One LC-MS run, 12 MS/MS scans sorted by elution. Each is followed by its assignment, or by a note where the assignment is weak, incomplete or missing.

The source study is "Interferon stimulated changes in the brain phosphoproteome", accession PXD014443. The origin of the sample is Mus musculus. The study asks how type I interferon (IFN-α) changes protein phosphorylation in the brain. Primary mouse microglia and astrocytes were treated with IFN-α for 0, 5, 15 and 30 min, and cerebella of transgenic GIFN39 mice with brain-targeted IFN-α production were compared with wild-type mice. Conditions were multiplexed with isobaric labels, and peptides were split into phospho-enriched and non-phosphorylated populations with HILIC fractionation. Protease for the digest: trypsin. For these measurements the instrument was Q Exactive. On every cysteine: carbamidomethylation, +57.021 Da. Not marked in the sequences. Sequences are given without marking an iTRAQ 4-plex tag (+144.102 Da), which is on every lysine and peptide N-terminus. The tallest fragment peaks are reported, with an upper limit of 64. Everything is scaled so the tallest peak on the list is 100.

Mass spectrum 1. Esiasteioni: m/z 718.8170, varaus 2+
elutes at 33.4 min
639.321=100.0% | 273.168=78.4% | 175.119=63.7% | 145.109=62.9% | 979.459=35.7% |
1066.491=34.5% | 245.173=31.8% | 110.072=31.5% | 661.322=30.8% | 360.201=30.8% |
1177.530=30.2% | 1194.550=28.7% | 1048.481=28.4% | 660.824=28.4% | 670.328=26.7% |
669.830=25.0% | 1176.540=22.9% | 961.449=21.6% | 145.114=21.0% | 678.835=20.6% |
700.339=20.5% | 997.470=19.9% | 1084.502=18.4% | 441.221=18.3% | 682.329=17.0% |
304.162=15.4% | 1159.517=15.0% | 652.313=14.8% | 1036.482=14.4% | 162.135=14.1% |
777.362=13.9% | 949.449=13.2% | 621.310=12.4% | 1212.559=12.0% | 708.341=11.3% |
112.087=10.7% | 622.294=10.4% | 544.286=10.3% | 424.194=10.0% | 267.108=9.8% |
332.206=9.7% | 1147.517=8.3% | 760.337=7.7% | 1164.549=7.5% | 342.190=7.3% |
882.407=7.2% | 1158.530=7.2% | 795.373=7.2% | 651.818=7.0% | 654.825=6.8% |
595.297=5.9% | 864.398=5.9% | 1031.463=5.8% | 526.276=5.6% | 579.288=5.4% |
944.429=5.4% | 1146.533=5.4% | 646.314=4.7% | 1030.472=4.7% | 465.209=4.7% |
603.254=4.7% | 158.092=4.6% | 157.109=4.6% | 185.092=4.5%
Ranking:
* QSPSSS(ph)PTHER, probability 0.95
Fragment assignments: [(110.072, "immonium H"), (112.087, "immonium R-NH3"), (145.109, "cleaved tag"), (157.109, "y1-H2O"), (158.092, "y1-NH3"), (175.119, "y1"), (185.092, "internal SP"), (245.173, "a1"), (267.108, "internal HE"), (273.168, "b1"), (304.162, "y2"), (332.206, "a2"), (342.190, "b2-H2O"), (360.201, "b2"), (424.194, "y3-NH3"), (441.221, "y3"), (465.209, "internal PTHE"), (526.276, "b4-H2O"), (544.286, "b4"), (621.310, "y5-H2O"), (622.294, "y5-NH3"), (639.321, "y5"), (669.830, "prec-H3PO4^2+"), (670.328, "prec-H3PO4^2+ isotope"), (700.339, "b6-H3PO4"), (708.341, "y6-H3PO4"), (795.373, "y7-H3PO4"), (882.407, "y8-H3PO4"), (979.459, "y9-H3PO4"), (1066.491, "y10-H3PO4"), (1164.549, "b10-H3PO4")]

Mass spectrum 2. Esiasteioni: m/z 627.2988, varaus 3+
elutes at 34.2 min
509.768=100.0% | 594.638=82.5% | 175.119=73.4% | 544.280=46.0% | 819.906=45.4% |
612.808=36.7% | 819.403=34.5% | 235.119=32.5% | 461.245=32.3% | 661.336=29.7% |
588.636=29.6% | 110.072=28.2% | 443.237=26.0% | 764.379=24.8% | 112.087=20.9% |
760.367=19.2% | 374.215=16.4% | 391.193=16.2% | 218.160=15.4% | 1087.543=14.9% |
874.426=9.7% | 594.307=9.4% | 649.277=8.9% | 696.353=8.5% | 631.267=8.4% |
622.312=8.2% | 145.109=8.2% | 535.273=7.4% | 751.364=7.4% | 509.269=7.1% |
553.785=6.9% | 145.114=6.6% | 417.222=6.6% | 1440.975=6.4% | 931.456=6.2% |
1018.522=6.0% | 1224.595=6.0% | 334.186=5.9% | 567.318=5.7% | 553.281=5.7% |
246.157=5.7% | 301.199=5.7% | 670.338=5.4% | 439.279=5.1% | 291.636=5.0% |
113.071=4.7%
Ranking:
* TQSPHS(ph)PKEESER, probability 0.99
Fragment assignments: [(110.072, "immonium H"), (112.087, "immonium R-NH3"), (145.109, "cleaved tag"), (175.119, "y1"), (218.160, "a1"), (235.119, "internal PH"), (246.157, "b1"), (374.215, "b2"), (391.193, "y3"), (443.237, "b3-H2O"), (461.245, "b3"), (509.768, "y7^2+"), (544.280, "y8-H3PO4^2+"), (567.318, "b8-H3PO4^2+"), (594.638, "prec-H3PO4^3+"), (612.808, "y9-H3PO4^2+"), (631.267, "y5-H2O"), (649.277, "y5"), (661.336, "y10-H3PO4^2+"), (764.379, "b6-H3PO4"), (1018.522, "y7"), (1087.543, "y8-H3PO4")]

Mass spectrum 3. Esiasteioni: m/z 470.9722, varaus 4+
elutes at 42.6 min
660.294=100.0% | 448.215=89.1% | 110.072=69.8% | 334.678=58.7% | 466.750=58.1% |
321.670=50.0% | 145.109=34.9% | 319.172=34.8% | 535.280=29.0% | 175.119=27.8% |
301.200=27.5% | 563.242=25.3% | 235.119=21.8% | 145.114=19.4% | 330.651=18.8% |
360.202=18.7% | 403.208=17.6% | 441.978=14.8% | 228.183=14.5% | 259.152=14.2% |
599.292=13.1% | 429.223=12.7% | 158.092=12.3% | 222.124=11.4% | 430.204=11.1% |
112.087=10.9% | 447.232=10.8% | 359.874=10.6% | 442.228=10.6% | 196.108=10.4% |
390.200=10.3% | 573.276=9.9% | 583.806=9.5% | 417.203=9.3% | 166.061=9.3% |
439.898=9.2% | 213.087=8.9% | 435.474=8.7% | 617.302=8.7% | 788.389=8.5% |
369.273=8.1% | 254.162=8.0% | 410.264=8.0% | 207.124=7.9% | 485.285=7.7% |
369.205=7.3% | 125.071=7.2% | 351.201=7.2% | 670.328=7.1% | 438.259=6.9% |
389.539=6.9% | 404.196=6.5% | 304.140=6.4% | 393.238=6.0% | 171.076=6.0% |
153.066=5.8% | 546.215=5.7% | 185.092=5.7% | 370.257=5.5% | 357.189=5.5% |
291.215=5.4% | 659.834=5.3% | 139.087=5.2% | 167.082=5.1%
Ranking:
* NTSTS(ph)PHKPDEGSR, probability 0.85
* NTST(ph)SPHKPDEGSR, probability 0.05
* NTS(ph)TSPHKPDEGSR, probability 0.05
Positional isomers that this scan does not fully resolve.
Fragment assignments (best match): [(110.072, "immonium H"), (112.087, "immonium R-NH3"), (145.109, "cleaved tag"), (158.092, "y1-NH3"), (175.119, "y1"), (185.092, "internal PD-CO"), (207.124, "internal PH-CO"), (213.087, "internal PD"), (235.119, "internal PH"), (259.152, "b1"), (319.172, "y3"), (330.651, "y6^2+"), (357.189, "y8^3+"), (360.202, "b2"), (370.257, "internal KP"), (389.539, "y9^3+"), (410.264, "internal HK"), (429.223, "b3-H2O"), (430.204, "b3-NH3"), (447.232, "b3"), (448.215, "y4"), (466.750, "y7^2+"), (485.285, "internal KPD"), (535.280, "y8^2+"), (546.215, "y5-NH3"), (563.242, "y5"), (583.806, "y9^2+"), (617.302, "b5-H3PO4"), (660.294, "y6")]

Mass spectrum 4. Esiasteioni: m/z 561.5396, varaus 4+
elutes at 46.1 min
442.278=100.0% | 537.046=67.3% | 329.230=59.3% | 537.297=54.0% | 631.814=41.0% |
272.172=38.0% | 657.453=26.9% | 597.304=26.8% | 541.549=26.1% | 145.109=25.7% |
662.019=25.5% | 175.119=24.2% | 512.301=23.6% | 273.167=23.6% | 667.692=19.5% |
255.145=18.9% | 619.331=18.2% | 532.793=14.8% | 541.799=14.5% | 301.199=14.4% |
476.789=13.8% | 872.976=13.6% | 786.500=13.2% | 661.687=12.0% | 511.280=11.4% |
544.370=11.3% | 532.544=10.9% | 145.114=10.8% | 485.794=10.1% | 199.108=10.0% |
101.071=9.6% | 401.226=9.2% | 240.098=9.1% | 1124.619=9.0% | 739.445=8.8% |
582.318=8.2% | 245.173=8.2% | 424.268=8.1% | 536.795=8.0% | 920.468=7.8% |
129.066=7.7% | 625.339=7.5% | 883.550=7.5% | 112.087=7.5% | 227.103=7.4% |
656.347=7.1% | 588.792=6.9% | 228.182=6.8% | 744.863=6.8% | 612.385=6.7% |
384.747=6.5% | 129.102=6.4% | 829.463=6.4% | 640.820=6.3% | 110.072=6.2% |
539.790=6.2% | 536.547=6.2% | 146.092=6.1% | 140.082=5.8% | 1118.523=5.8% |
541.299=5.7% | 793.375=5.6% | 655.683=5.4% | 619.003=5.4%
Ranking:
* QQSSSSKGDS(ph)PELKPR, probability 0.99
Fragment assignments: [(101.071, "immonium Q"), (112.087, "immonium R-NH3"), (145.109, "cleaved tag"), (175.119, "y1"), (199.108, "internal PE-CO"), (227.103, "internal PE"), (245.173, "a1"), (255.145, "y2-NH3"), (272.172, "y2"), (273.167, "b1"), (329.230, "y4^2+"), (384.747, "y5-H2O^2+"), (401.226, "b2"), (442.278, "y6^2+"), (476.789, "y7-H3PO4^2+"), (511.280, "b7^2+"), (537.046, "prec-H3PO4^4+"), (537.297, "prec-H3PO4^4+ isotope"), (539.790, "b8^2+"), (544.370, "y3"), (588.792, "b9-NH3^2+"), (597.304, "b9^2+"), (612.385, "internal PELK"), (631.814, "b10-H3PO4^2+"), (657.453, "y4"), (744.863, "b12-H3PO4^2+"), (786.500, "y5"), (829.463, "y13-H3PO4^2+"), (872.976, "y14-H3PO4^2+"), (883.550, "y6"), (1124.619, "y9-H3PO4")]

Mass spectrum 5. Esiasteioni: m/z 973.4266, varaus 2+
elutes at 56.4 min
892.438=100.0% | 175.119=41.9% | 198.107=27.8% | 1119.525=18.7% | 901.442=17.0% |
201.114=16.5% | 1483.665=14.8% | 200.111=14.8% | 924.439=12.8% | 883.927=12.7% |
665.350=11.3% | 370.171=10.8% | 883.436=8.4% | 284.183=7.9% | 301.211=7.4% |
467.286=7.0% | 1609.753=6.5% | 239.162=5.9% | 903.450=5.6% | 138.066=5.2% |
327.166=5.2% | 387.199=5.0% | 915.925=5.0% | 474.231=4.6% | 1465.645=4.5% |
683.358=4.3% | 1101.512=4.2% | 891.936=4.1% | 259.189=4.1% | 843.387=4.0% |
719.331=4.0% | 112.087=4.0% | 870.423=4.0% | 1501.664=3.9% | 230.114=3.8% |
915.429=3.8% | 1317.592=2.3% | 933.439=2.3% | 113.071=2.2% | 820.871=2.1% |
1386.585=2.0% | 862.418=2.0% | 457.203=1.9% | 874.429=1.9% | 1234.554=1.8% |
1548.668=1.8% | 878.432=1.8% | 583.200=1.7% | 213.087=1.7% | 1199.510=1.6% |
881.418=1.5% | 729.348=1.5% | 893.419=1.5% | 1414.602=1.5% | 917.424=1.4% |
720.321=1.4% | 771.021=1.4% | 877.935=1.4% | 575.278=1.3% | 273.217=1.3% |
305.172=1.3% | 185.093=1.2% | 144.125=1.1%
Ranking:
* RPS(ph)M(ox)DSEALGSTSPDR, probability 0.99
Fragment assignments: [(112.087, "immonium R-NH3"), (175.119, "y1"), (273.217, "a1"), (301.211, "b1"), (370.171, "y3-NH3"), (387.199, "y3"), (457.203, "y4-NH3"), (467.286, "b3-H3PO4"), (474.231, "y4"), (575.278, "y5"), (719.331, "y7"), (729.348, "b5-H3PO4"), (903.450, "y9"), (924.439, "prec-H3PO4^2+"), (1101.512, "y11-H2O"), (1119.525, "y11"), (1234.554, "y12"), (1317.592, "y13-CH4SO")]

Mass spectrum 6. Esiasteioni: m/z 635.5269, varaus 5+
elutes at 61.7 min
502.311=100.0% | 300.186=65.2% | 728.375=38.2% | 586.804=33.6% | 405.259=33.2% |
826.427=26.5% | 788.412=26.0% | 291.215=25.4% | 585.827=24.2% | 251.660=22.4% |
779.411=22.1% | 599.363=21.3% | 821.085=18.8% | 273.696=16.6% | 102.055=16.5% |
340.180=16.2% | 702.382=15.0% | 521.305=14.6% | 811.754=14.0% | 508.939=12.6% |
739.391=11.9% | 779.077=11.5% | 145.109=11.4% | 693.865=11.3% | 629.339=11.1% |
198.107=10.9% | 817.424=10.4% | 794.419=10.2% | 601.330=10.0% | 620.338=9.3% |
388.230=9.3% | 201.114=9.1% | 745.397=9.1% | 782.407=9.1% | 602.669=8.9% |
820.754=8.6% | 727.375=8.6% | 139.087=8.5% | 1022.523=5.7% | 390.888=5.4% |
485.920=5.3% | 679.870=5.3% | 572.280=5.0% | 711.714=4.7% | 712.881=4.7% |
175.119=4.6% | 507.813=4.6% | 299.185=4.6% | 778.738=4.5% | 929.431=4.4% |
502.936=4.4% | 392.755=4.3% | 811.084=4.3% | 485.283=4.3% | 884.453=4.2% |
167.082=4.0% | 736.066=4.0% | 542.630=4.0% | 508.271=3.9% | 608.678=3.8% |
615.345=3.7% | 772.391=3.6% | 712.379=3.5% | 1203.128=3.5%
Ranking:
* RPNKQEESES(ph)PVDRPLTENPPNK, probability 0.98
Fragment assignments: [(102.055, "immonium E"), (145.109, "cleaved tag"), (251.660, "y3^2+"), (291.215, "y1"), (300.186, "y4^2+"), (388.230, "y2-NH3"), (390.888, "b7^3+"), (392.755, "b4^2+"), (405.259, "y2"), (485.283, "y3-NH3"), (502.311, "y3"), (521.305, "b6^2+"), (585.827, "b7^2+"), (599.363, "y4"), (620.338, "b8-H2O^2+"), (629.339, "b8^2+"), (693.865, "b9^2+"), (712.881, "y11^2+"), (728.375, "b10-H3PO4^2+"), (826.427, "b12-H3PO4^2+")]

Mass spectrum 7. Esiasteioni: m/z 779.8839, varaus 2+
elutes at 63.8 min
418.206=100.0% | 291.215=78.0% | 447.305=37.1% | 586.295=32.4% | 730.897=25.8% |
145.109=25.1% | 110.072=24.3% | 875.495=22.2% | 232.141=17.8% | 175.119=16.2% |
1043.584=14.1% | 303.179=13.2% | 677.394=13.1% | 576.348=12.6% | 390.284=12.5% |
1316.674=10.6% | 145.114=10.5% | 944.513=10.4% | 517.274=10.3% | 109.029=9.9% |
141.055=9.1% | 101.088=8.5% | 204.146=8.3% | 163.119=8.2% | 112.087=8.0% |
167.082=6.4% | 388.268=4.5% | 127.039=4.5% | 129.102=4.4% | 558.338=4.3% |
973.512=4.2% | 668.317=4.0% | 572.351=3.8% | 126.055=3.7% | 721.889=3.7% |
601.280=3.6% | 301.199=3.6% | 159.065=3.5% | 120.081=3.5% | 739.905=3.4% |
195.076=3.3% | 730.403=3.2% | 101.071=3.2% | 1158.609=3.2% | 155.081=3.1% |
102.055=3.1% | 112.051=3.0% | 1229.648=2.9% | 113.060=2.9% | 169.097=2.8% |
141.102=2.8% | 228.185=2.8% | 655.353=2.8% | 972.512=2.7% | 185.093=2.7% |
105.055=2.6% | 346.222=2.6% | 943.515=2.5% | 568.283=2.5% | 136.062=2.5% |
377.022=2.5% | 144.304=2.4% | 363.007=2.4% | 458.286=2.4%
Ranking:
* SADVS(ph)PTTEGVK, probability 0.99
Fragment assignments: [(102.055, "immonium E"), (145.109, "cleaved tag"), (204.146, "a1"), (232.141, "b1"), (291.215, "y1"), (303.179, "b2"), (390.284, "y2"), (418.206, "b3"), (447.305, "y3"), (517.274, "b4"), (558.338, "y4-H2O"), (576.348, "y4"), (586.295, "b5-H3PO4"), (677.394, "y5"), (730.897, "prec-H3PO4^2+"), (875.495, "y7"), (944.513, "y8-H3PO4"), (1043.584, "y9-H3PO4"), (1158.609, "y10-H3PO4"), (1229.648, "y11-H3PO4")]

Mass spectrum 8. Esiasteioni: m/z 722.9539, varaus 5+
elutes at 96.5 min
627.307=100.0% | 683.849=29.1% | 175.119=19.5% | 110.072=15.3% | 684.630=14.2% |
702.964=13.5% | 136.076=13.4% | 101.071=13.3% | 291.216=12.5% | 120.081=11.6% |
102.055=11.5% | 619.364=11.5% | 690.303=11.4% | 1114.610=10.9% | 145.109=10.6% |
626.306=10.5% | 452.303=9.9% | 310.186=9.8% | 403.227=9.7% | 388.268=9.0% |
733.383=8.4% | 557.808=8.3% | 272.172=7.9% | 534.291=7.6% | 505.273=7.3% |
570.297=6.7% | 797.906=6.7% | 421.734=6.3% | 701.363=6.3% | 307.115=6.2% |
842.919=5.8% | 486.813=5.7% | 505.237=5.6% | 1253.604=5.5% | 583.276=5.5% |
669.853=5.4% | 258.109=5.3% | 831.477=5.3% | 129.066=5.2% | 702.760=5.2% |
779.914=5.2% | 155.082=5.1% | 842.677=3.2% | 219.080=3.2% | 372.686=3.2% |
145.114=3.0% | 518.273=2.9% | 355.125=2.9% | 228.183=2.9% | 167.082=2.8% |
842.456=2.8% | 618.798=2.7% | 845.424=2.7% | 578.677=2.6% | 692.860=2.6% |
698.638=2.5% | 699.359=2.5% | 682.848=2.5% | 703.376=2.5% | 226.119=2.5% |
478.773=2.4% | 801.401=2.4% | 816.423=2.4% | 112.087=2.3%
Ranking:
* SKDPGS(ph)PQLNQEAM(ox)ADGVEGTPWSAEKPR, probability 0.90
Fragment assignments: [(101.071, "immonium Q"), (102.055, "immonium E"), (112.087, "immonium R-NH3"), (145.109, "cleaved tag"), (175.119, "y1"), (272.172, "y2"), (310.186, "b3^2+"), (421.734, "b6-H3PO4^2+"), (534.291, "b8-H3PO4^2+"), (557.808, "y8^2+"), (583.276, "b8^2+"), (619.364, "b3"), (701.363, "y11^2+"), (831.477, "y6"), (842.456, "b6-H3PO4"), (1114.610, "y8")]

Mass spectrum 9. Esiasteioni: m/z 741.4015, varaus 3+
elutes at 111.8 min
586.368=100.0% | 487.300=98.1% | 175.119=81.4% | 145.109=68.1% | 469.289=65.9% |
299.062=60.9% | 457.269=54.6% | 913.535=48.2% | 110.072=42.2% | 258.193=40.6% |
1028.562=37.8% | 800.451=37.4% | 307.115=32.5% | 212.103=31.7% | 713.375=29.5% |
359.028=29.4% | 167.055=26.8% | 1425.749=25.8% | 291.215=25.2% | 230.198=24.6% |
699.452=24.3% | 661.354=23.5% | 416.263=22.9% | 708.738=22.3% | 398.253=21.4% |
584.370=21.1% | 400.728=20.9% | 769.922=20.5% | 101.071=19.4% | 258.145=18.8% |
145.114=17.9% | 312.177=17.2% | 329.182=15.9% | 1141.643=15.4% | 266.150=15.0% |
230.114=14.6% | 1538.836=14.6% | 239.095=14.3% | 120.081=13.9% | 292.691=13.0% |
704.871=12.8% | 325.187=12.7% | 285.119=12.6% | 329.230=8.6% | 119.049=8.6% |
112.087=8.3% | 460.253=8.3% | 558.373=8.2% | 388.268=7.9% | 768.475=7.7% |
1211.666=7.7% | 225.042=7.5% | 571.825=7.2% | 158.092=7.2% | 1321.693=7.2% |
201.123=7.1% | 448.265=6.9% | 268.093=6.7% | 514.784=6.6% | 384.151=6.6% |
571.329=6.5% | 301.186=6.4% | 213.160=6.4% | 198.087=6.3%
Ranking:
* LASAVLSQS(ph)LDLSEKHR, probability 0.65
* LASAVLS(ph)QSLDLSEKHR, probability 0.30
Positional isomers that this scan does not fully resolve.
Fragment assignments (best match): [(101.071, "immonium Q"), (110.072, "immonium H"), (112.087, "immonium R-NH3"), (145.109, "cleaved tag"), (158.092, "y1-NH3"), (175.119, "y1"), (201.123, "internal LS"), (212.103, "internal ASA-H2O"), (213.160, "internal VL"), (230.114, "internal ASA"), (230.198, "a1"), (258.145, "internal SAV"), (258.193, "b1"), (292.691, "y3^2+"), (312.177, "y2"), (329.182, "internal LSQ"), (329.230, "b2"), (388.268, "a3"), (398.253, "b3-H2O"), (400.728, "y5^2+"), (416.263, "b3"), (448.265, "y6-H2O^2+"), (457.269, "y6^2+"), (469.289, "b4-H2O"), (487.300, "b4"), (514.784, "y7^2+"), (558.373, "a5"), (571.329, "y8^2+"), (571.825, "y8^2+ isotope"), (584.370, "y3"), (586.368, "b5"), (699.452, "b6"), (708.738, "prec-H3PO4^3+"), (768.475, "b7-H2O"), (769.922, "y12-H3PO4^2+"), (800.451, "y5"), (913.535, "y6"), (1028.562, "y7"), (1141.643, "y8"), (1211.666, "b11-H3PO4"), (1425.749, "y11-H3PO4"), (1538.836, "y12-H3PO4")]

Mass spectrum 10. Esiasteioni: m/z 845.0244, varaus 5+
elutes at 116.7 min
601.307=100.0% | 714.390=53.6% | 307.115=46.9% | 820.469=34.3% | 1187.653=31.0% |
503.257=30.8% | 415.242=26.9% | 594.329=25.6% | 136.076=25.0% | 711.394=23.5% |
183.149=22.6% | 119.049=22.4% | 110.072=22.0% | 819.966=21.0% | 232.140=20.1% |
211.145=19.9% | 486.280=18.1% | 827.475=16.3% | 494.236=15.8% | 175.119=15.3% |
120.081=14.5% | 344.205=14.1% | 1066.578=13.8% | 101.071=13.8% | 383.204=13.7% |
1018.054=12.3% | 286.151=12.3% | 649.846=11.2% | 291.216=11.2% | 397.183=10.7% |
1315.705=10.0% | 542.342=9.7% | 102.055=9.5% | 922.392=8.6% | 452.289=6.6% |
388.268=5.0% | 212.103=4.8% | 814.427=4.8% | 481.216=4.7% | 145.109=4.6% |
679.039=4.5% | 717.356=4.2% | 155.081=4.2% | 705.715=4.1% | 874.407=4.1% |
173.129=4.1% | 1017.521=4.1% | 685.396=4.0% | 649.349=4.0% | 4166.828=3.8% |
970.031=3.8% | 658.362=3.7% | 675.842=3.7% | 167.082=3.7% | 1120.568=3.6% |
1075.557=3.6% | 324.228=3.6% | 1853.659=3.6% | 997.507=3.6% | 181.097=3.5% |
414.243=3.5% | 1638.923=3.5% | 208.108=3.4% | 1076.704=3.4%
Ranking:
* GAAAADLLSSS(ph)PESQHGGTQPPGGGQPLLQPTKVDAAEGR, probability 0.50
* GAAAADLLSS(ph)SPESQHGGTQPPGGGQPLLQPTKVDAAEGR, probability 0.15
* GAAAADLLSSSPES(ph)QHGGTQPPGGGQPLLQPTKVDAAEGR, probability 0.10
* GAAAADLLS(ph)SSPESQHGGTQPPGGGQPLLQPTKVDAAEGR, probability 0.10
Positional isomers that this scan does not fully resolve.
Fragment assignments (best match): [(101.071, "immonium Q"), (102.055, "immonium E"), (110.072, "immonium H"), (145.109, "cleaved tag"), (155.081, "internal PG"), (175.119, "y1"), (181.097, "y3^2+"), (183.149, "internal PL-CO"), (211.145, "internal PL"), (212.103, "internal PGG"), (232.140, "y2"), (324.228, "internal PLL"), (344.205, "b3"), (397.183, "internal PGGGQ"), (415.242, "b4"), (452.289, "internal QPLL"), (486.280, "b5"), (494.236, "internal PPGGGQ"), (503.257, "y5"), (594.329, "y10^2+"), (601.307, "b6"), (649.349, "y11-H2O^2+"), (649.846, "y11-NH3^2+"), (658.362, "y11^2+"), (679.039, "y19^3+"), (685.396, "internal PTKVD"), (711.394, "y20^3+"), (714.390, "b7"), (717.356, "y7"), (819.966, "y14^2+"), (820.469, "y14^2+ isotope"), (827.475, "b8"), (922.392, "b18-NH3^2+"), (1018.054, "y19^2+"), (1066.578, "y20^2+"), (1187.653, "y10"), (1315.705, "y11"), (1638.923, "y14")]

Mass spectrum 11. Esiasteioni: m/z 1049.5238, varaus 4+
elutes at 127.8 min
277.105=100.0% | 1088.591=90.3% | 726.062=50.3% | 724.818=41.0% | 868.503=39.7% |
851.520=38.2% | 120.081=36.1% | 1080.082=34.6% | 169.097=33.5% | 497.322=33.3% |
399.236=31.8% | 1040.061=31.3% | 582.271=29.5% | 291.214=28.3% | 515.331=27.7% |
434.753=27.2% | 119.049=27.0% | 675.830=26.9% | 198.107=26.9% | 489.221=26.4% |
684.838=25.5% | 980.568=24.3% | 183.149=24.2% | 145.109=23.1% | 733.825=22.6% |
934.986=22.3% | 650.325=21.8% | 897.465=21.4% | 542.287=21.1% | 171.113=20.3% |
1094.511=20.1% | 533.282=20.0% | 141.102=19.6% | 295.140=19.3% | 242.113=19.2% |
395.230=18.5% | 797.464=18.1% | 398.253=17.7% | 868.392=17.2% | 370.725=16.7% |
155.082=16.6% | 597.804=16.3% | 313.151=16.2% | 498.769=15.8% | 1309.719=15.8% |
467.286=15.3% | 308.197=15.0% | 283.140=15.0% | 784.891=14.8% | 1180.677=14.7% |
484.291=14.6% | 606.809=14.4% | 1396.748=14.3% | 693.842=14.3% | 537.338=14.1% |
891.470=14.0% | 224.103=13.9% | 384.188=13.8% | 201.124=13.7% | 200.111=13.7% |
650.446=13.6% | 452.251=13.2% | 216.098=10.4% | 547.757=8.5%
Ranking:
* RPS(ph)QSSQVSESSLSSFTPPLSGINTSESLESNSKK, probability 0.40
* RPSQSS(ph)QVSESSLSSFTPPLSGINTSESLESNSKK, probability 0.35
* RPSQS(ph)SQVSESSLSSFTPPLSGINTSESLESNSKK, probability 0.25
Positional isomers that this scan does not fully resolve.
Fragment assignments (best match): [(120.081, "immonium F"), (145.109, "cleaved tag"), (171.113, "internal GI"), (201.124, "internal SL"), (216.098, "internal QS"), (291.214, "y1"), (308.197, "internal PPL"), (395.230, "internal PPLS"), (452.251, "internal PPLSG"), (467.286, "b3-H3PO4"), (489.221, "b7-H2O^2+"), (498.769, "b8-H3PO4^2+"), (542.287, "b9-H3PO4^2+"), (547.757, "b8^2+"), (582.271, "b9-H2O^2+"), (606.809, "b10-H3PO4^2+"), (650.325, "b11-H3PO4^2+"), (650.446, "y3"), (693.842, "b12-H3PO4^2+"), (726.062, "y18^3+"), (733.825, "b12-H2O^2+"), (851.520, "y5"), (891.470, "y14^2+"), (897.465, "b7-H3PO4"), (934.986, "y15^2+"), (980.568, "y6"), (1040.061, "y17^2+"), (1080.082, "y18-NH3^2+"), (1088.591, "y18^2+"), (1094.511, "b8"), (1180.677, "y8"), (1309.719, "y9"), (1396.748, "y10")]

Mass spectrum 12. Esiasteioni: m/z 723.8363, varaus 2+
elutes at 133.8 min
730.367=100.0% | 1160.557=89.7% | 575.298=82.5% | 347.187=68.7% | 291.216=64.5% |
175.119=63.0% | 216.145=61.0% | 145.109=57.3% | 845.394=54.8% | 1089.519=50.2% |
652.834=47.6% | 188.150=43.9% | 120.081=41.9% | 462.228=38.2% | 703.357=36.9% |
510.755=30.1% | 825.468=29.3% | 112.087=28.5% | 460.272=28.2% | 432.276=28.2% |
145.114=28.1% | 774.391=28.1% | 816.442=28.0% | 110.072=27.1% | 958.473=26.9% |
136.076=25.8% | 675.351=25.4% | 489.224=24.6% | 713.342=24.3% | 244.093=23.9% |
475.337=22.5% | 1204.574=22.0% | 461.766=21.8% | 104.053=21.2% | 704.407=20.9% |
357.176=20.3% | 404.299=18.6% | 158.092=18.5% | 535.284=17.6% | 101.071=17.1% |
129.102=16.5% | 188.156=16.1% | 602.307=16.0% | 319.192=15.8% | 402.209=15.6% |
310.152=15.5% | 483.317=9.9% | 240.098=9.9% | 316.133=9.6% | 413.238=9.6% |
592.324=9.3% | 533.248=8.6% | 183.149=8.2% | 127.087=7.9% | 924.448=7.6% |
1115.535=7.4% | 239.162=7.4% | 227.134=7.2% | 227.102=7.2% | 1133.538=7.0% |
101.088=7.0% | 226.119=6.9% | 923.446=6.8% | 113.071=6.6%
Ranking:
* AMLDQLMGTS(ph)R, probability 0.80
* AMLDQLMGT(ph)SR, probability 0.20
Positional isomers that this scan does not fully resolve.
Fragment assignments (best match): [(101.071, "immonium Q"), (104.053, "immonium M"), (112.087, "immonium R-NH3"), (145.109, "cleaved tag"), (158.092, "y1-NH3"), (175.119, "y1"), (188.150, "a1"), (216.145, "b1"), (319.192, "a2"), (347.187, "b2"), (357.176, "internal LDQ"), (402.209, "y4-H3PO4"), (432.276, "a3"), (460.272, "b3"), (533.248, "y5-H3PO4"), (575.298, "b4"), (703.357, "b5"), (774.391, "y7-H3PO4"), (816.442, "b6"), (1133.538, "y10-H3PO4")]